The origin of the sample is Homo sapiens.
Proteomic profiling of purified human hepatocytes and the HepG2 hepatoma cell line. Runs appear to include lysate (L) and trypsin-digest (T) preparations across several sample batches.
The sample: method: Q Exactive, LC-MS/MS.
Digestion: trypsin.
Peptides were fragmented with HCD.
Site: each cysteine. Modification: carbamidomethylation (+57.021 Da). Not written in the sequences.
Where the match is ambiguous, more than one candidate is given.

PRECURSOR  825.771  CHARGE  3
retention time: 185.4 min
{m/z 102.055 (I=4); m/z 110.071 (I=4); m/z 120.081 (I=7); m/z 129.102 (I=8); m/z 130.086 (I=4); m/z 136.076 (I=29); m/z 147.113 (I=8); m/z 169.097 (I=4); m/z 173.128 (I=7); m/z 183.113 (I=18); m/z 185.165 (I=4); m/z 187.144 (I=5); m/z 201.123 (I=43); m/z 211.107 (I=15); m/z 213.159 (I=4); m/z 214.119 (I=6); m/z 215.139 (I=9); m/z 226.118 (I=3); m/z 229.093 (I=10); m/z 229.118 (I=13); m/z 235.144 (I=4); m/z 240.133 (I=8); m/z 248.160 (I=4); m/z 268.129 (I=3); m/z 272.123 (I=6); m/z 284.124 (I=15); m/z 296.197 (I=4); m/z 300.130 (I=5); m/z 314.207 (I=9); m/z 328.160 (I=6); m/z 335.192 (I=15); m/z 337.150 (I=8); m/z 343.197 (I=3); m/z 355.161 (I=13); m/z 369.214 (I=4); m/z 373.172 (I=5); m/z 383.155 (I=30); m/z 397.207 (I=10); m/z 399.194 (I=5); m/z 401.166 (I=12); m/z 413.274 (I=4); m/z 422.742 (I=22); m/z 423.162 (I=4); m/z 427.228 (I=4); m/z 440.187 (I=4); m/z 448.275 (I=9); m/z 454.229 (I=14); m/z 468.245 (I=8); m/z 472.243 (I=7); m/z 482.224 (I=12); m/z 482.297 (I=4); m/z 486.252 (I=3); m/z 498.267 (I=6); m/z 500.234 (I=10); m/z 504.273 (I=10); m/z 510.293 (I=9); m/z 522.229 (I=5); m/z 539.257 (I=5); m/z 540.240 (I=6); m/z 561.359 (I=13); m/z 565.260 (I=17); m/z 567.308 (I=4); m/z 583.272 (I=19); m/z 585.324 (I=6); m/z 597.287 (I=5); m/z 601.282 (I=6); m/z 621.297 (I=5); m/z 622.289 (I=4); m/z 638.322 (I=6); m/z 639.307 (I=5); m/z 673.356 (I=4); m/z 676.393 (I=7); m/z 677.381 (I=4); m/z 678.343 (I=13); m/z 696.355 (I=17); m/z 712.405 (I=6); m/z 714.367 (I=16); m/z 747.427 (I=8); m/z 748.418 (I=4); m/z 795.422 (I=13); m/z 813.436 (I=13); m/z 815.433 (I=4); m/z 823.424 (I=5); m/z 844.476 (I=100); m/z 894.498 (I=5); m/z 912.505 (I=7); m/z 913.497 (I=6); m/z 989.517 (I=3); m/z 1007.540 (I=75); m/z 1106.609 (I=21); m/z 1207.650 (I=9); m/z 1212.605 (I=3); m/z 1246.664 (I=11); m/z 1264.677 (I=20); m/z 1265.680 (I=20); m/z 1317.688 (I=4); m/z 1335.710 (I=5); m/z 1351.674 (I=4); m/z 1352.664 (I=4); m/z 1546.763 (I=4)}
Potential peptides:
#1 EVGDVTIVVNNAGTVYPADLLSTK (0.99)
Modifications: none | Formula: C109H179N27O38 | Theoretical neutral mass: 2474.2904 Da | Explained intensity: 76% | Bond coverage: 20 of 23 | Neutral mass: 2474.291 Da | Order taken from the database: E1-V2, G3-D4
Assigned peaks: 102.055 = a1, 129.102 = y1-H2O, 130.086 = y1-NH3, 136.076 = immonium Y, 147.113 = y1, 169.097 = int. PA, 185.165 = int. IV-CO, 187.144 = int. TI-CO, 201.123 = a2, 211.107 = b2-H2O, 213.159 = int. IV, 214.119 = int. VN, 215.139 = int. TI, 229.093 = int. NN, 229.118 = b2, 248.160 = y2, 268.129 = b3-H2O, 272.123 = int. VGD, 284.124 = int. PAD, 296.197 = int. VTI-H2O, 300.130 = int. NNA, 314.207 = int. VTI, 328.160 = int. VNN, 335.192 = y3, 373.172 = a4, 383.155 = b4-H2O, 397.207 = int. PADL, 401.166 = b4, 413.274 = int. VTIV, 422.742 = y8^2, 427.228 = int. VVNN, 448.275 = y4, 472.243 = a5, 482.224 = b5-H2O, 500.234 = b5, 504.273 = y9^2, 510.293 = int. PADLL, 561.359 = y5, 583.272 = b6-H2O, 601.282 = b6, 676.393 = y6, 696.355 = b7-H2O, 714.367 = b7, 747.427 = y7, 795.422 = b8-H2O, 813.436 = b8, 823.424 = y16-NH3^2, 844.476 = y8, 894.498 = b9-H2O, 912.505 = b9, 1007.540 = y9, 1106.609 = y10, 1207.650 = y11, 1246.664 = y12-H2O, 1264.677 = y12, 1265.680 = y12 13C, 1335.710 = y13, 1351.674 = b14-H2O, 1352.664 = b14-NH3, 1546.763 = y15-NH3